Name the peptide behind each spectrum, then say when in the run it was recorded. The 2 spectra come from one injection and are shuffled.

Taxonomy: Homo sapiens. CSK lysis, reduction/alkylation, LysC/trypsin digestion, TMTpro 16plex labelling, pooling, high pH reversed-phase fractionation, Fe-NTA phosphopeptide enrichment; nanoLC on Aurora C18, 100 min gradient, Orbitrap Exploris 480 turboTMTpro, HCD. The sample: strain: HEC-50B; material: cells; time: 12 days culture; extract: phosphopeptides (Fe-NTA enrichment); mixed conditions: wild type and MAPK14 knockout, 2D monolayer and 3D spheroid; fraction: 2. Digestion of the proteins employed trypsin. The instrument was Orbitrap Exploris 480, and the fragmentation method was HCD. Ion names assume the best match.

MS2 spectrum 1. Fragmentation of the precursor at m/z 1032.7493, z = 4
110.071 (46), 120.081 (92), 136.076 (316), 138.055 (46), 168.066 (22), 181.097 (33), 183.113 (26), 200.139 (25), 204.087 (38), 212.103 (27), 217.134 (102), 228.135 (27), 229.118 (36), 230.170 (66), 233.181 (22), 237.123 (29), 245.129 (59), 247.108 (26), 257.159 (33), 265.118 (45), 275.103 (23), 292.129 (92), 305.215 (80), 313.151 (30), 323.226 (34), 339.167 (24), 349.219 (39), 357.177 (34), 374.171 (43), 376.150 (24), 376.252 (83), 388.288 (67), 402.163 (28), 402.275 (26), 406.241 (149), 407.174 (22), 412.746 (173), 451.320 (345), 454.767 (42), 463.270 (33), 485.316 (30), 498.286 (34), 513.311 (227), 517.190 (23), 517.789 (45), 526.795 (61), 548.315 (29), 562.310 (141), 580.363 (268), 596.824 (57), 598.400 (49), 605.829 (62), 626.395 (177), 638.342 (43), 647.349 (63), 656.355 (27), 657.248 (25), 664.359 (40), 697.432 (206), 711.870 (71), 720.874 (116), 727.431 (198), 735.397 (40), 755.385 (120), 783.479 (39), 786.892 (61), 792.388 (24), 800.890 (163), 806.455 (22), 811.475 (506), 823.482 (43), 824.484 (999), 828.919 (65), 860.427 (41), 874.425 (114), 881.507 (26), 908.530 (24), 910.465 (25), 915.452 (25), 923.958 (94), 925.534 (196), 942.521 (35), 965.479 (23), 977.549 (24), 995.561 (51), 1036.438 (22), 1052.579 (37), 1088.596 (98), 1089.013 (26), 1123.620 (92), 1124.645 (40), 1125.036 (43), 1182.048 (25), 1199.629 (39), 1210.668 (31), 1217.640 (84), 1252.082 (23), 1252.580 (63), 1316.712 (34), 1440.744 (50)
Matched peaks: 451.320 y1, 580.363 y2, 727.431 y3, 824.484 y4, 412.746 y4^2, 925.534 y5, 463.270 y5^2, 1088.596 y6, 1217.640 y7, 1316.712 y8, 376.252 b1, 513.311 b2, 257.159 b2^2, 626.395 b3, 697.432 b4, 349.219 b4^2, 811.475 b5, 406.241 b5^2, 908.530 b6, 454.767 b6^2, 995.561 b7, 498.286 b7^2, 1052.579 b8, 526.795 b8^2, 1123.620 b9, 562.310 b9^2, 605.829 b10^2, 656.355 b11^2, 1440.744 b12, 720.874 b12^2, 800.890 b13^2, 874.425 b14^2, 923.958 b15^2, 1089.013 b18^2, 1182.048 b20^2, 1199.629 y7-H2O, 977.549 b7-H2O, 517.789 b8-H2O^2, 596.824 b10-H2O^2, 647.349 b11-H2O^2, 711.870 b12-H2O^2, 915.452 b15-NH3^2, 965.479 b16-H2O^2, 1252.082 b22-H2O^2, 1252.580 b22-NH3^2, 485.316 a2, 598.400 a3, 783.479 a5, 200.139 internal QV-CO, 212.103 internal NP, 217.134 internal PF-CO, 228.135 internal QV, 229.118 internal VE, 237.123 internal TY-CO, 245.129 internal PF, 247.108 internal TY-H2O, 265.118 internal TY, 292.129 internal YQ, 313.151 internal PSGA, 339.167 internal QVE-H2O, 357.177 internal QVE, 374.171 internal PFE, 402.163 internal TDNA, 407.174 internal C(cam)FV, 110.071 imm. H, 120.081 imm. F, 136.076 imm. Y, 305.215 whole tag
Putative peptide: (tmtpro)-AHIANPSGASTEC(cam)FVTDNADGTYQVEYTPFEK(tmtpro)
Chance of being right: 99%
Other contenders: nothing close
Eluted at 65.6 min

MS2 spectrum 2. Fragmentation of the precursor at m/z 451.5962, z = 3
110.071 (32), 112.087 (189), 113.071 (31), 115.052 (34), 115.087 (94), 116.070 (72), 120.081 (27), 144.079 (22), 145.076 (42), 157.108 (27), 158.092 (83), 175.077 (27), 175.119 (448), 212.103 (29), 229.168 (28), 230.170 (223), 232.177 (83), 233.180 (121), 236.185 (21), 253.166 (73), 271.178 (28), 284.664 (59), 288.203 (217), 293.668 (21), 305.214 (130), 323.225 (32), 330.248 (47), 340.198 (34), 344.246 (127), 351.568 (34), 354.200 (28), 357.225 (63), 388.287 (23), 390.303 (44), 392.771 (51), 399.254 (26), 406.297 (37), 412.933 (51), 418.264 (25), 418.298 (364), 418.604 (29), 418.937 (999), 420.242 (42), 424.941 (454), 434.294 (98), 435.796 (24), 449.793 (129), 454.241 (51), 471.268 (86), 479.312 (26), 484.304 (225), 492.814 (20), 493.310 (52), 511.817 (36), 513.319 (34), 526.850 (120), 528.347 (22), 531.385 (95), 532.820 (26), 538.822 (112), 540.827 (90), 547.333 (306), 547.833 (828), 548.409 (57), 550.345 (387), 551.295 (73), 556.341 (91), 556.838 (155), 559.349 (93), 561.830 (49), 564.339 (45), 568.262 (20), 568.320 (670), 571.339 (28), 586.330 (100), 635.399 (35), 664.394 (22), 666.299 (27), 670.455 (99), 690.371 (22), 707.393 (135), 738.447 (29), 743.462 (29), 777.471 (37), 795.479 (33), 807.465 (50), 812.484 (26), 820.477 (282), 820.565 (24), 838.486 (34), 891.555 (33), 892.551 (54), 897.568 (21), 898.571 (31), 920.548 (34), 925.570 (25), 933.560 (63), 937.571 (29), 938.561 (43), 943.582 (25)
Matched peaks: 175.119 y1, 288.203 y2, 666.299 y5, 418.298 b1, 531.385 b2, 344.246 b3^2, 392.771 b4^2, 898.571 b5, 449.793 b5^2, 157.108 y1-H2O, 158.092 y1-NH3, 271.178 y2-NH3, 357.225 y3-H3PO4, 471.268 y4-H3PO4, 568.320 y5-H3PO4, 284.664 y5-H3PO4^2, 670.455 b3-NH3, 484.304 b6-H3PO4^2, 390.303 a1, 418.937 precursor-H3PO4^3, 112.087 imm. R-NH3, 305.214 whole tag
Putative peptide: (tmtpro)-LLRPNS(ph)LR
Chance of being right: 99%
Other contenders: nothing close
Eluted at 47.0 min